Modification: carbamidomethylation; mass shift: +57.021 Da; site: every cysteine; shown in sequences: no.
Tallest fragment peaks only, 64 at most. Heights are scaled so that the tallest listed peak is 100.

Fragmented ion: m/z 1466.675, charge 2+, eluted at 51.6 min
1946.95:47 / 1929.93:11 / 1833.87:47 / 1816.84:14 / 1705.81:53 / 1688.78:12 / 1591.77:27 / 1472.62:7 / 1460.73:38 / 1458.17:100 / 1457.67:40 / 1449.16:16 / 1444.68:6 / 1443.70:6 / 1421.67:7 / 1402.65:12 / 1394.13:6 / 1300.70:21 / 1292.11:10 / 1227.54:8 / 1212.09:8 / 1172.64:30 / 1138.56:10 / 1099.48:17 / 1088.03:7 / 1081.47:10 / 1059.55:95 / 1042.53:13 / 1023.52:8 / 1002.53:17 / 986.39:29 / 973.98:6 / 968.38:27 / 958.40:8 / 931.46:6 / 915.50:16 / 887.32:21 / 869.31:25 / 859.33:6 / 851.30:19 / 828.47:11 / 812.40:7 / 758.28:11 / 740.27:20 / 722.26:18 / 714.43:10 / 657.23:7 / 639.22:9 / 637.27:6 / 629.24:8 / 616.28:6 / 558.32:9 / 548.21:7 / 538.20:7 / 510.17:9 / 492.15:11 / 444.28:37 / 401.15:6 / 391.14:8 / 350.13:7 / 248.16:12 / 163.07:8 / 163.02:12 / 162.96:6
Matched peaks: 248.16 y(2) +TK; 444.28 y(4) +PV; 558.32 y(5) +N; 714.43 y(6) +R; 828.47 y(7) +N; 915.50 y(8) +S; 1002.53 y(9) +S; 1059.55 y(10) +G; 1172.64 y(11) +I; 1300.70 y(12) +Q; 1460.73 y(13) +C; 1591.77 y(14) +M; 1705.81 y(15) +N; 1833.87 y(16) +Q; 1946.95 y(17) +L; 973.98 y(17)++; 1023.52 y(18)++ +V; 1088.03 y(19)++ +E; 1138.56 y(20)++ +T; 1212.09 y(21)++ +F; 1292.11 y(22)++ +C; 350.13 b(3) +EGY; 510.17 b(4) +C; 657.23 b(5) +F; 758.28 b(6) +T; 887.32 b(7) +E; 986.39 b(8) +V; 1099.48 b(9) +L; 1227.54 b(10) +Q; 1472.62 b(12) +NM; 1042.53 y(10)-NH3; 1443.70 y(13)-NH3; 1688.78 y(15)-NH3; 1816.84 y(16)-NH3; 1929.93 y(17)-NH3; 492.15 b(4)-H2O; 639.22 b(5)-H2O; 740.27 b(6)-H2O; 869.31 b(7)-H2O; 968.38 b(8)-H2O; 1081.47 b(9)-H2O; 629.24 a(5); 859.33 a(7); 958.40 a(8); 1457.67 precursor-H2O++; 1458.17 precursor-NH3++; 538.20 CFTE internal
Match: EGYCFTEVLQNMCQIGSSNRNPVTK
Reliability: 99%
Formula: C122H194N36O42S3 | Monoisotopic mass: 2931.3313 Da | Explained intensity: 86% | Cleavages seen: 20 of 24 | Species: Homo sapiens | Observed mass: 2931.335 Da

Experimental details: Taxonomy: Homo sapiens. The proteins had been digested by trypsin. Instrument: Orbitrap Fusion Lumos, HCD.